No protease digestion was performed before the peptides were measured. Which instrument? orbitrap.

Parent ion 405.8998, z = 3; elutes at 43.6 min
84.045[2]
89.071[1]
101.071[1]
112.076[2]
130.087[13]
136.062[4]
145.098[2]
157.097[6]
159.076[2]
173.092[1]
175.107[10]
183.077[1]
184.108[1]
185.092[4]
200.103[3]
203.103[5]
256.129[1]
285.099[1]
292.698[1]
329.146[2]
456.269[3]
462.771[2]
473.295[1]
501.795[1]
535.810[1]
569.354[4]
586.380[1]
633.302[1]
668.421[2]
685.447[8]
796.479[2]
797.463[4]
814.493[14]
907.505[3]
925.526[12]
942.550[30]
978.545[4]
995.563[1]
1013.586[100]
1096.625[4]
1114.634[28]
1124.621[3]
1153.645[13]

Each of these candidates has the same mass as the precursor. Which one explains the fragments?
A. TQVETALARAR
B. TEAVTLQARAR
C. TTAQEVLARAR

TTAQEVLARAR, candidate C.

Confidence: high
Interpreted peaks: y4 = 473.295, y5 +L = 586.380, y6 +V = 685.447, y7 +E = 814.493, y8 +Q = 942.550, y9 +A = 1013.586, y10 +T = 1114.634, b2 +TT = 203.103, y4-NH3 = 456.269, y5-NH3 = 569.354, y6-NH3 = 668.421, y7-H2O = 796.479, y7-NH3 = 797.463, y8-NH3 = 925.526, y8-H2O++ = 462.771, y10-H2O = 1096.625, b2-H2O = 185.092, b3-H2O = 256.129, a2 = 175.107, int. TA-CO = 145.098, int. TA = 173.092, int. AQ = 200.103, int. AQE = 329.146, Imm-E-H2O = 84.045, Imm-Q = 101.071